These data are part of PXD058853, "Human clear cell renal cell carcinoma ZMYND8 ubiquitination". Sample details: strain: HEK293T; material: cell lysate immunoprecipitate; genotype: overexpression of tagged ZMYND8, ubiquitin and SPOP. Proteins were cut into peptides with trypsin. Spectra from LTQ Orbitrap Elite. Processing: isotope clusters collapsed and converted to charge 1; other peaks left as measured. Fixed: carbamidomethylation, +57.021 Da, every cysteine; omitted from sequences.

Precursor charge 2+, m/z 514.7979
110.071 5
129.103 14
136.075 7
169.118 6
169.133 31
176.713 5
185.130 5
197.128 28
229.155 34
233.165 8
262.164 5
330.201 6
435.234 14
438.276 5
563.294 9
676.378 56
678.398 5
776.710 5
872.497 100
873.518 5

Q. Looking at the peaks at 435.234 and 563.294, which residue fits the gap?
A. They sit 128.060 apart, and that matches glutamine (Q) (residue mass 128.059).

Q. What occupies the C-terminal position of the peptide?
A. Arginine, symbol R.

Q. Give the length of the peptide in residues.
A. 9 amino acid residues.

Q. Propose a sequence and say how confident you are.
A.
1. GVPVIQPYR | 99%

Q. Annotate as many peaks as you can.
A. 435.23 [y3], 563.29 [y4], 676.38 [y5], 872.50 [y7], 129.10 [a2], 169.13 [internal-VP-CO], 197.13 [internal-VP], 136.08 [Imm-Y]

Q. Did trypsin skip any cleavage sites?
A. None.

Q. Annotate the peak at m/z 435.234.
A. m/z: 435.234 | Ion: y3 | Description: the last 3 residues (PYR), charge 1+

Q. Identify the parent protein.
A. DNA-directed RNA polymerase, mitochondrial (POLRMT, O00411), residues 1075 to 1083.

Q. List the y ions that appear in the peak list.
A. y3, y4, y5 and y7.